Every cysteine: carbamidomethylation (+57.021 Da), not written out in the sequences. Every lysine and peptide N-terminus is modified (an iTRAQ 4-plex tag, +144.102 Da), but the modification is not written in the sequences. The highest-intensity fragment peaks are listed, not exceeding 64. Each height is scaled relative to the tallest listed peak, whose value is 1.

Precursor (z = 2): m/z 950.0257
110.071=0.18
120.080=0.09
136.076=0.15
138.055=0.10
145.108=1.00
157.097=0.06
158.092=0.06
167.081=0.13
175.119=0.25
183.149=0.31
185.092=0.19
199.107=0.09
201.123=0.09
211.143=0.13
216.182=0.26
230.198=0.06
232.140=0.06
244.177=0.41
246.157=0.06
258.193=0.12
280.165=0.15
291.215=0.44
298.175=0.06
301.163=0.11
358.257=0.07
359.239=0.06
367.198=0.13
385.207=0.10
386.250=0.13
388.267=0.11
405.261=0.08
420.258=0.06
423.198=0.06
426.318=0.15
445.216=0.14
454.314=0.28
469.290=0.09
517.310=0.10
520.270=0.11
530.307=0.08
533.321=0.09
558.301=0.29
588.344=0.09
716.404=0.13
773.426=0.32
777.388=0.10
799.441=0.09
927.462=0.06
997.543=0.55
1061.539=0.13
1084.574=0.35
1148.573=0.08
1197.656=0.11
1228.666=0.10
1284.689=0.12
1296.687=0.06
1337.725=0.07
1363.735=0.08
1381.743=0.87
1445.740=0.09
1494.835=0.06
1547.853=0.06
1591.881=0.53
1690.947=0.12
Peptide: VPLPSLSPTM(ox)QAGTIAR (confidence 99%)
Mods: oxidation on M10 | Formula: C80[13C]3H143N22[15N]O25S | Calculated monoisotopic mass: 1898.0417 Da | Cleavages seen: 10 of 16 | Protein match: Dihydrolipoyllysine-residue acetyltransferase component of pyruvate dehydrogenase complex, mitochondrial (Dlat, Q8BMF4) | Location: 93-109 | Organism: Mus musculus | Observed mass: 1898.037 Da | Order not shown by the fragments: P2-L3, P4-L6, P8-M10, G13-T14
Assignments:
110.071=0.18 (none)
120.080=0.09 (none)
136.076=0.15 (none)
138.055=0.10 (none)
145.108=1.00 (cleaved tag)
157.097=0.06 (none)
158.092=0.06 (y1-NH3)
167.081=0.13 (none)
175.119=0.25 (y1)
183.149=0.31 (none)
185.092=0.19 (none)
199.107=0.09 (none)
201.123=0.09 (none)
211.143=0.13 (none)
216.182=0.26 (a1)
230.198=0.06 (none)
232.140=0.06 (none)
244.177=0.41 (b1)
246.157=0.06 (y2)
258.193=0.12 (none)
280.165=0.15 (none)
291.215=0.44 (none)
298.175=0.06 (none)
301.163=0.11 (none)
358.257=0.07 (none)
359.239=0.06 (y3)
367.198=0.13 (none)
385.207=0.10 (none)
386.250=0.13 (none)
388.267=0.11 (none)
405.261=0.08 (none)
420.258=0.06 (none)
423.198=0.06 (none)
426.318=0.15 (a3)
445.216=0.14 (none)
454.314=0.28 (b3)
469.290=0.09 (none)
517.310=0.10 (y5)
520.270=0.11 (none)
530.307=0.08 (none)
533.321=0.09 (none)
558.301=0.29 (none)
588.344=0.09 (y6)
716.404=0.13 (y7)
773.426=0.32 (none)
777.388=0.10 (none)
799.441=0.09 (y8-CH4SO)
927.462=0.06 (none)
997.543=0.55 (y10-CH4SO)
1061.539=0.13 (y10)
1084.574=0.35 (y11-CH4SO)
1148.573=0.08 (y11)
1197.656=0.11 (y12-CH4SO)
1228.666=0.10 (none)
1284.689=0.12 (y13-CH4SO)
1296.687=0.06 (none)
1337.725=0.07 (none)
1363.735=0.08 (none)
1381.743=0.87 (y14-CH4SO)
1445.740=0.09 (y14)
1494.835=0.06 (y15-CH4SO)
1547.853=0.06 (none)
1591.881=0.53 (y16-CH4SO)
1690.947=0.12 (none)

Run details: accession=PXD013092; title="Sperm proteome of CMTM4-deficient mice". The specimen is from Mus musculus. Sample conditions: material: sperm; itraq mix: Cmtm4 knockout and wild type. Proteins were subjected to digestion with trypsin. The data come from Q Exactive.